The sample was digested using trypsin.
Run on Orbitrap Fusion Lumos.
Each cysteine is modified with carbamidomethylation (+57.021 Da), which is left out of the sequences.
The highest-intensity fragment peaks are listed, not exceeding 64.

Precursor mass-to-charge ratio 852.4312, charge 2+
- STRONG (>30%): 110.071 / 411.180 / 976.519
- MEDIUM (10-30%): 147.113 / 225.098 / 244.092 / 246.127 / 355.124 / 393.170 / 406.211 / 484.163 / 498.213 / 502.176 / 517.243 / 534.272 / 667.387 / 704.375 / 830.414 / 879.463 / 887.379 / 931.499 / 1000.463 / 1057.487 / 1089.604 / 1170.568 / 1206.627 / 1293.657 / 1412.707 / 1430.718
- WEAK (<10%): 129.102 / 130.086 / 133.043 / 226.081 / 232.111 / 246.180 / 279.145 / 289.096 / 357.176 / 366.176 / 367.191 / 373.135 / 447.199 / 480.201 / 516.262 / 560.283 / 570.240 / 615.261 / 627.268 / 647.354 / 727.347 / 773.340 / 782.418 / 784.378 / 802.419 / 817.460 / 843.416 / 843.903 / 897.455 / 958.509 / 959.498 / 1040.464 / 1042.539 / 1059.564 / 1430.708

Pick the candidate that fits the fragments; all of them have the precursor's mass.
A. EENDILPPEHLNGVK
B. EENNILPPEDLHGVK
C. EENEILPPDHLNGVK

C; EENEILPPDHLNGVK. b and y ions matched in the spectrum: 4 for A, 3 for B and 10 for C.

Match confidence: very likely
Labelled peaks: 110.07 -> immonium H; 129.10 -> y1-18; 130.09 -> y1-17; 147.11 -> y1; 246.18 -> y2; 355.12 -> b3-18; 357.18 -> int. NEI; 366.18 -> int. DHL; 373.14 -> b3; 447.20 -> int. PPDH; 484.16 -> b4-18; 502.18 -> b4; 560.28 -> int. PPDHL; 615.26 -> b5; 667.39 -> y6; 782.42 -> y7; 879.46 -> y8; 958.51 -> y9-18; 959.50 -> y9-17; 976.52 -> y9; 1089.60 -> y10